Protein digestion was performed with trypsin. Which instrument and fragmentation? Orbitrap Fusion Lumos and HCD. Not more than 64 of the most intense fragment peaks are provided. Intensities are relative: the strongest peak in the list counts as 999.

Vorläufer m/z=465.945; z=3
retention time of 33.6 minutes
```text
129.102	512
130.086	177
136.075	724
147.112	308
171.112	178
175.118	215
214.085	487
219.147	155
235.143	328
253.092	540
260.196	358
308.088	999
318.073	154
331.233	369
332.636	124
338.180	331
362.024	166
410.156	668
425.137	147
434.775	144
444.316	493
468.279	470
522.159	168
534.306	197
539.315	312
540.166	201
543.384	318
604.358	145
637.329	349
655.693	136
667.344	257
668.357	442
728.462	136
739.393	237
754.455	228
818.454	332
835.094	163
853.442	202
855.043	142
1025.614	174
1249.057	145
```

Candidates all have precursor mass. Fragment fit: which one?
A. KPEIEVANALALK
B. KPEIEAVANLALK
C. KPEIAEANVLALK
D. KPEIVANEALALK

(C)

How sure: very strong, 99%
Labelled peaks: y1-H2O (129.102); y4 (444.316); b4 (468.279); b6 (668.357); y3 (331.233); y2 (260.196); y5 (543.384); b5 (539.315); y1 (147.112); b7 (739.393); b8 (853.442); y1-NH3 (130.086); y7 (728.462)